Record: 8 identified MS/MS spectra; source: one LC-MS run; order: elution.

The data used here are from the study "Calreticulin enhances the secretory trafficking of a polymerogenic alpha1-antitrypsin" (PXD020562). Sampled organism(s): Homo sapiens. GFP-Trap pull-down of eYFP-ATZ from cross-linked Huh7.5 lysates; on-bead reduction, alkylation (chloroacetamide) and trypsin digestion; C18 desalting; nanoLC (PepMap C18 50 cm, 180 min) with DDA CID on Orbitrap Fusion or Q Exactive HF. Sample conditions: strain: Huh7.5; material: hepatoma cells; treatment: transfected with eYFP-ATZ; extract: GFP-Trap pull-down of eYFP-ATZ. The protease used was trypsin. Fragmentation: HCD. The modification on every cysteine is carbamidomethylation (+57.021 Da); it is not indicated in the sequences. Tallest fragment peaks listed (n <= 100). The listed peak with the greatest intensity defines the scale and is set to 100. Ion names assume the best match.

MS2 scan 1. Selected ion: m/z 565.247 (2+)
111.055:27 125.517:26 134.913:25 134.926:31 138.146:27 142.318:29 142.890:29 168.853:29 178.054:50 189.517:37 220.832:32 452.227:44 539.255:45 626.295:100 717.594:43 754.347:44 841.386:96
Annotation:
| m/z | ion |
|---|---|
| 452.23 | y4 |
| 539.26 | y5 |
| 626.30 | y6 |
| 754.35 | y7 |
| 841.39 | y8 |
Likeliest peptide: GSGSSQSSGYGR
Confidence: 90%

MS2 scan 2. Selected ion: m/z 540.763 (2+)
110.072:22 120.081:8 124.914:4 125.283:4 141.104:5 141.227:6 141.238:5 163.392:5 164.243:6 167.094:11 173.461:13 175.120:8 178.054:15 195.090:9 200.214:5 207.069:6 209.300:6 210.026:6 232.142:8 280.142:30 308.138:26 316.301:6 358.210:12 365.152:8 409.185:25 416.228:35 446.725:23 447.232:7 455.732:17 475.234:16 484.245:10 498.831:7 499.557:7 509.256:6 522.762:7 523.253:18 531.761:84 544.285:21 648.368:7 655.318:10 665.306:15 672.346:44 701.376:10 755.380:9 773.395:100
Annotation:
| m/z | ion |
|---|---|
| 110.07 | imm. H |
| 167.09 | int. GH-CO |
| 175.12 | y1 |
| 195.09 | int. GH |
| 232.14 | y2 |
| 280.14 | a3 |
| 308.14 | b3 |
| 409.19 | b4 |
| 416.23 | y4 |
| 446.73 | y8-H2O 2+ |
| 455.73 | y8 2+ |
| 475.23 | y9-H2O 2+ |
| 484.25 | y9 2+ |
| 531.76 | precursor-H2O 2+ |
| 544.29 | y5 |
| 655.32 | y6-NH3 |
| 665.31 | b6 |
| 672.35 | y6 |
| 755.38 | y7-H2O |
| 773.40 | y7 |
Likeliest peptide: (ac)-AGHTQQPSGR
Confidence: 99%

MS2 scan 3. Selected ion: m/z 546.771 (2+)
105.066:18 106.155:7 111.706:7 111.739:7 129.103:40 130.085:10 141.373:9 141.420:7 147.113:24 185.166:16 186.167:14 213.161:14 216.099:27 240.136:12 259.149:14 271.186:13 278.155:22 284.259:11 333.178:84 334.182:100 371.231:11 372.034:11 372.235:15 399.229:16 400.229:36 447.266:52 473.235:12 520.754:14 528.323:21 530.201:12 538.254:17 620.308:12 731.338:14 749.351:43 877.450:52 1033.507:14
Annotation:
| m/z | ion |
|---|---|
| 129.10 | y1-H2O |
| 130.09 | y1-NH3 |
| 147.11 | y1 |
| 216.10 | b2 |
| 278.16 | y2 |
| 371.23 | int. KEI |
| 473.24 | b4 |
| 538.25 | precursor-NH3 2+ |
| 620.31 | y5 |
| 731.34 | y6-H2O |
| 749.35 | y6 |
| 877.45 | y7 |
Likeliest peptide: SQKEINDMK
Confidence: 99%

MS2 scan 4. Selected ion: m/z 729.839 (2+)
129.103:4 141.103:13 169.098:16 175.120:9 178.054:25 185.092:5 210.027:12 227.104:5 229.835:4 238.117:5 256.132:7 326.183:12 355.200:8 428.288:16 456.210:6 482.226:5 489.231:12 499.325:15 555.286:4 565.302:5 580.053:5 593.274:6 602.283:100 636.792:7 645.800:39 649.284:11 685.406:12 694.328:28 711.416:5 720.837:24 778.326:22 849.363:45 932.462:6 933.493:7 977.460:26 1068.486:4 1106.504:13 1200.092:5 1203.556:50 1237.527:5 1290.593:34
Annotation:
| m/z | ion |
|---|---|
| 141.10 | a2 |
| 169.10 | b2 |
| 175.12 | y1 |
| 185.09 | int. PS |
| 227.10 | int. PE |
| 238.12 | b3-H2O |
| 256.13 | b3 |
| 355.20 | int. PEK |
| 482.23 | b5 |
| 489.23 | y8 2+ |
| 593.27 | y10-H2O 2+ |
| 602.28 | y10 2+ |
| 636.79 | y11-H2O 2+ |
| 645.80 | y11 2+ |
| 649.28 | y5 |
| 694.33 | y12 2+ |
| 720.84 | precursor-H2O 2+ |
| 778.33 | y6 |
| 849.36 | y7 |
| 977.46 | y8 |
| 1068.49 | b10 |
| 1106.50 | y9 |
| 1203.56 | y10 |
| 1290.59 | y11 |
Likeliest peptide: APSPEKAEEESER
Confidence: 99%

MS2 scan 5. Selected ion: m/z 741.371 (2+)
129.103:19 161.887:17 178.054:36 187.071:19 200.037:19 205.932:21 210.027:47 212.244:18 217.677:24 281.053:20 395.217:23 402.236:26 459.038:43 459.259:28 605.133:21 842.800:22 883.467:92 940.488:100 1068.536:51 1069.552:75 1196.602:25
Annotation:
| m/z | ion |
|---|---|
| 129.10 | y1-H2O |
| 187.07 | b2 |
| 402.24 | y4 |
| 459.26 | y5 |
| 883.47 | y10 |
| 940.49 | y11 |
| 1068.54 | y13 |
| 1196.60 | y15 |
Likeliest peptide: GEVGAGAGPGAQAGPSAK
Confidence: 90%

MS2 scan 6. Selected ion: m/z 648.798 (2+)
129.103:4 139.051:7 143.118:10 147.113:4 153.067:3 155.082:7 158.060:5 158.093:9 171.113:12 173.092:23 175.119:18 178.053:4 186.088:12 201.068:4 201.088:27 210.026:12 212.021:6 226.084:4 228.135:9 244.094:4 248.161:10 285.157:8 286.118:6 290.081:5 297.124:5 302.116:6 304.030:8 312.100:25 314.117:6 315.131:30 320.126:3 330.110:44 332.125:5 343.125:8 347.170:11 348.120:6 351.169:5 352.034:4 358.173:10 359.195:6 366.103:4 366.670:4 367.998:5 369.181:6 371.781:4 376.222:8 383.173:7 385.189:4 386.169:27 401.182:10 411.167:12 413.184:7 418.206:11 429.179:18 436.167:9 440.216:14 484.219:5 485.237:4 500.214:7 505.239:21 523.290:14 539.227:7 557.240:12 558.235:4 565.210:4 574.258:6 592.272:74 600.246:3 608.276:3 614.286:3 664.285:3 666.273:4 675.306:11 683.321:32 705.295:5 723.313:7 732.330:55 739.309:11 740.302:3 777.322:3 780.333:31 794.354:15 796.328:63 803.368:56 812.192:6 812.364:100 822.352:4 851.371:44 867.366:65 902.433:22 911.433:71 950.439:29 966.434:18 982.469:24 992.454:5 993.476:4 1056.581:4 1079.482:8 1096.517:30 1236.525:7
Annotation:
| m/z | ion |
|---|---|
| 129.10 | y1-H2O |
| 147.11 | y1 |
| 173.09 | a2 |
| 201.09 | b2 |
| 248.16 | y2 |
| 285.16 | int. NAV |
| 297.12 | b3-H2O |
| 315.13 | b3 |
| 358.17 | a4 |
| 359.20 | y3-NH3 |
| 376.22 | y3 |
| 386.17 | b4 |
| 436.17 | int. CFQ |
| 485.24 | b5 |
| 523.29 | y4 |
| 565.21 | int. ECFQ |
| 614.29 | b6 |
| 683.32 | y5 |
| 794.35 | y6-H2O |
| 812.36 | y6 |
| 911.43 | y7 |
| 982.47 | y8 |
| 1079.48 | y9-NH3 |
| 1096.52 | y9 |
Likeliest peptide: AENAVECFQTK
Confidence: 99%

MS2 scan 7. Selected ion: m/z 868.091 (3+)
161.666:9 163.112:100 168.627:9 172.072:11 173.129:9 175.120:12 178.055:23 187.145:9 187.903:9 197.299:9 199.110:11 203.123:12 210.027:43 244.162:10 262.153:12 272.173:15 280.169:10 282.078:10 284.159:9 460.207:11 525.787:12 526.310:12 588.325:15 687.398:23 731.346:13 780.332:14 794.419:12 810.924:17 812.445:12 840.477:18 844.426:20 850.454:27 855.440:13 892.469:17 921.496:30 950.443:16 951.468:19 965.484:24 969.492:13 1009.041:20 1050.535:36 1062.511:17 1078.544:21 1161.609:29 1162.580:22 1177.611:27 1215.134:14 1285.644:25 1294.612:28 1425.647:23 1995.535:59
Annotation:
| m/z | ion |
|---|---|
| 175.12 | y1 |
| 588.33 | y4 |
| 687.40 | y5 |
| 850.45 | y6 |
| 921.50 | y7 |
| 965.48 | b9 |
| 1050.54 | y8 |
| 1078.54 | b10 |
| 1177.61 | b11 |
| 1294.61 | y10 |
| 1425.65 | y11 |
Likeliest peptide: GPPLREGEELVMDEEAYVLYHR
Confidence: 90%

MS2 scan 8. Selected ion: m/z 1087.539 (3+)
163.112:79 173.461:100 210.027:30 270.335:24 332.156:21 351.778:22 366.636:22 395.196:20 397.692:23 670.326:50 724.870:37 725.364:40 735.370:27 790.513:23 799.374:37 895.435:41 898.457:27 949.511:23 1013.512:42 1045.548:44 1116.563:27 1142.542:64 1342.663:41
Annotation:
| m/z | ion |
|---|---|
| 395.20 | y3 |
| 670.33 | y6 |
| 724.87 | b13 2+ |
| 735.37 | y7-CH4SO |
| 799.37 | y7 |
| 895.44 | y8-NH3 |
| 898.46 | b8 |
| 1013.51 | y9 |
| 1045.55 | b9 |
| 1142.54 | y10 |
| 1342.66 | y12 |
Likeliest peptide: LDNNKELAFFANALEEVSIETIEAGFM(ox)TK
Confidence: 90%